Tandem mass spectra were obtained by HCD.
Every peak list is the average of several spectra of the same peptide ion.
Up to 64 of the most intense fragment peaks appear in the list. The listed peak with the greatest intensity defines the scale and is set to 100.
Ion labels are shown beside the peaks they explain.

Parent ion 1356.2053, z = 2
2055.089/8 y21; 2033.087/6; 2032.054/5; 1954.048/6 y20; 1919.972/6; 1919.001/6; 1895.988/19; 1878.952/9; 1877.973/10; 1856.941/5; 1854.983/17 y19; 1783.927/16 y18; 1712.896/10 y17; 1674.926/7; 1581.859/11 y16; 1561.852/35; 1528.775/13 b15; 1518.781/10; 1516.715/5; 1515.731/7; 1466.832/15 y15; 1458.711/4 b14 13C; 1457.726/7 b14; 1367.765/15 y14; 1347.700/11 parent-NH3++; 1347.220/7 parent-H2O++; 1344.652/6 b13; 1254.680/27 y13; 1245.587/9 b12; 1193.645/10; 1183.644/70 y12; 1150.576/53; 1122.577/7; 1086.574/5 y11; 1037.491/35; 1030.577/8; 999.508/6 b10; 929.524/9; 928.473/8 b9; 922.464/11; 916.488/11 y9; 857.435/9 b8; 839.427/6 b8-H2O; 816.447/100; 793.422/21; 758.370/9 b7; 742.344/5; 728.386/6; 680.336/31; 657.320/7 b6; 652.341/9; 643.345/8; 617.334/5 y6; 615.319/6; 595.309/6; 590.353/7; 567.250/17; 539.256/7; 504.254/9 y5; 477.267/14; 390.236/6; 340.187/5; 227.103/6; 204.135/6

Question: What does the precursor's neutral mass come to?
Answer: Mass (neutral) 2710.396 Da, computed as (m/z − 1.00728) × 2.

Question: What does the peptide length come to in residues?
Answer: It contains 27 residues.

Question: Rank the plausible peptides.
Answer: LNEDGKTVAAMDVLAPGIGEIIGGSQR
Match confidence: secure

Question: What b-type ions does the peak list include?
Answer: b6, b7, b8, b9, b10, b12, b13, b14 and b15.

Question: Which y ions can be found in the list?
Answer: y5, y6, y9, y11, y12, y13, y14, y15, y16, y17, y18, y19, y20 and y21.

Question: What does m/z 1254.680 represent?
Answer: m/z 1254.680 corresponds to y13, i.e. the last 13 residues (APGIGEIIGGSQR), charge 1+.